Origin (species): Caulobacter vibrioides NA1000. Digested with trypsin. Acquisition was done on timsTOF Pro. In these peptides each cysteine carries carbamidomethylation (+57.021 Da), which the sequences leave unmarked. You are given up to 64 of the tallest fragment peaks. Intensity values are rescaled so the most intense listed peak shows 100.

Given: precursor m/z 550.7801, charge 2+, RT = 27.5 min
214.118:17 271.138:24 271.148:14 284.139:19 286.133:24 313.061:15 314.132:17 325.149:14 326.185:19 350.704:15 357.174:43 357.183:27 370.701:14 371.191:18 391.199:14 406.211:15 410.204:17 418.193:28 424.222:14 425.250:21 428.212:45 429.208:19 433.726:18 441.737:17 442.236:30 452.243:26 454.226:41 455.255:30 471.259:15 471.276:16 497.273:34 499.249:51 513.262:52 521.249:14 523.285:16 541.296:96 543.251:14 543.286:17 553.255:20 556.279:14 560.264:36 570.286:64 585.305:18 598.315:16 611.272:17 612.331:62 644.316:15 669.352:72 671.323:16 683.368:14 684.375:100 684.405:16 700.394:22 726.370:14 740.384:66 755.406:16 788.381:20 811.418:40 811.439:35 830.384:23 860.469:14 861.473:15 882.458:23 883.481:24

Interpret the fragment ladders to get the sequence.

Precursor: m/z 550.7801; charge: 2+; neutral mass: 1099.546 Da.

From the C-terminus, the y series, with water plus one proton (19.018) as its origin:
y ion 418.193: +399.175 = an unresolved gap
y ion 560.264: +142.071 = a mass that would fit A + A
y ion 788.381: +228.117 = perhaps D + L/I, or E + V (order unknown)
From the last y ion to the intact peptide (MH+): 312.17 = an unresolved gap

b fragments, read from the N-terminus, starting with one proton (1.007):
b ion 214.118: +213.111 = perhaps G + R, or N + V (order unknown)
b ion 428.212: +214.094 = perhaps D + V (order unknown)
b ion 541.296: +113.084 = L/I
b ion 612.331: +71.035 = A
b ion 683.368: +71.037 = A
b ion 811.439: +128.071 = Q
b ion 882.458: +71.019 = A
The whole peptide (MH+ - H2O) lies 200.08 above the last b ion, matching perhaps A + E (order unknown)

From b 214.118, y 788.381 and the neutral mass: 99.06 = V
From b 428.212, y 788.381 and the neutral mass: 115.03 = D

That gives <213.111>VDLAAQA<200.08>; these steps do not settle the rest. Mass does not tell L from I, so L stands for either.

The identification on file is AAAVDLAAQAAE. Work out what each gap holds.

Gap 213.111 -> AAA (213.111)
Gap 200.08 -> AE (200.080)
Its calculated mass is 1099.551 Da, and the precursor gives 1099.546.

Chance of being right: 99%
Ion assignments:
214.118 b(3)
271.138 int(AAQ)
357.174 int(AAVD)
371.191 int(DLAA)
410.204 b(5)-18
418.193 y(4)
428.212 b(5)
523.285 b(6)-18
541.296 b(6)
560.264 y(6)
612.331 b(7)
683.368 b(8)
788.381 y(8)
811.439 b(9)
882.458 b(10)